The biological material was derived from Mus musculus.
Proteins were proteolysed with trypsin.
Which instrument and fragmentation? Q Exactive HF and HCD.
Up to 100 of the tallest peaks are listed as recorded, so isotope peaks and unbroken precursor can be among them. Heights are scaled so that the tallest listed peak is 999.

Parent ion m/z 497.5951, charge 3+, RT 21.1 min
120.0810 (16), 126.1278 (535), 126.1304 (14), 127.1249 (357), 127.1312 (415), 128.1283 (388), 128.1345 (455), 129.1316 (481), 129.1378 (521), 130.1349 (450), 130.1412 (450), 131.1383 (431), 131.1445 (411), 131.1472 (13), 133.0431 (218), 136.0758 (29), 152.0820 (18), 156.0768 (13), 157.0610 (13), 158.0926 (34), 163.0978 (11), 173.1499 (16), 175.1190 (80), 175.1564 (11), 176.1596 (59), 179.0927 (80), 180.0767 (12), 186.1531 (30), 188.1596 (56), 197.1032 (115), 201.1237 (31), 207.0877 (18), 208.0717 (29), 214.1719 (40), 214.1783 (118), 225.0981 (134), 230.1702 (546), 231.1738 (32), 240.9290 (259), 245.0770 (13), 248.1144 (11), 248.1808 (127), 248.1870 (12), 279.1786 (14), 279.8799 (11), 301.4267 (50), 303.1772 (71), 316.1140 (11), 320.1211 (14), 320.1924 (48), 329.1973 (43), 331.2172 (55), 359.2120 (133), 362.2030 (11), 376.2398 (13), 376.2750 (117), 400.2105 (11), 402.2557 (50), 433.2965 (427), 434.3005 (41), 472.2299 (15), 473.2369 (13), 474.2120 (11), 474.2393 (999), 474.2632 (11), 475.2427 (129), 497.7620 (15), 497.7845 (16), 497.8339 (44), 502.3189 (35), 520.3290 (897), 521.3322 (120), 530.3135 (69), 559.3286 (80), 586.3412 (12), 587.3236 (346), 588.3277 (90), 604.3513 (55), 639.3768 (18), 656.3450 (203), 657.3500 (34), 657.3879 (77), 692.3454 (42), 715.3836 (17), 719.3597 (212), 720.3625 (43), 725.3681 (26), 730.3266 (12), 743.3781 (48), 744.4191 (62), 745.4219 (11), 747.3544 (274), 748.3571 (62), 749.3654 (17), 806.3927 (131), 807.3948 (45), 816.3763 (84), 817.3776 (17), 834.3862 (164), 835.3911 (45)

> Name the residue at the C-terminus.
It is lysine (K).

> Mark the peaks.
126.1278 [reporter], 126.1304 [reporter], 127.1249 [reporter], 127.1312 [reporter], 128.1283 [reporter], 128.1345 [reporter], 129.1316 [reporter], 129.1378 [reporter], 130.1349 [reporter], 130.1412 [reporter], 131.1383 [reporter], 131.1445 [reporter], 131.1472 [reporter], 133.0431 [imm. C(cam)], 197.1032 [internal-SH-CO], 207.0877 [internal-SH-H2O], 225.0981 [internal-SH], 230.1702 [cleaved tag], 231.1738 [cleaved tag M+1], 320.1924 [y4-H2O^2], 329.1973 [y4^2], 331.2172 [a1], 359.2120 [b1], 376.2750 [y1], 433.2965 [y2], 434.3005 [y2 M+1], 474.2393 [b2], 475.2427 [b2 M+1], 502.3189 [y3-H2O], 520.3290 [y3], 521.3322 [y3 M+1], 559.3286 [a3], 587.3236 [b3], 588.3277 [b3 M+1], 639.3768 [y4-H2O], 657.3879 [y4], 719.3597 [a4], 720.3625 [a4 M+1], 744.4191 [y5], 745.4219 [y5 M+1], 747.3544 [b4], 748.3571 [b4 M+1], 749.3654 [b4 M+2], 806.3927 [a5], 807.3948 [a5 M+1], 816.3763 [b5-H2O], 817.3776 [b5-H2O M+1], 834.3862 [b5], 835.3911 [b5 M+1]

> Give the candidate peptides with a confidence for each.
  [TMT6plex]-EDLC[Carbamidomethyl]SHSGK[TMT6plex]	firm, 99%

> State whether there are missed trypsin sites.
Count: 0.

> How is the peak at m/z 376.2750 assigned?
What appears at m/z 376.2750 is y1, namely the last residue (K), charge 1+.

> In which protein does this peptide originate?
Ras GTPase-activating protein 2 (Rasa2, P58069), residues 125 to 133.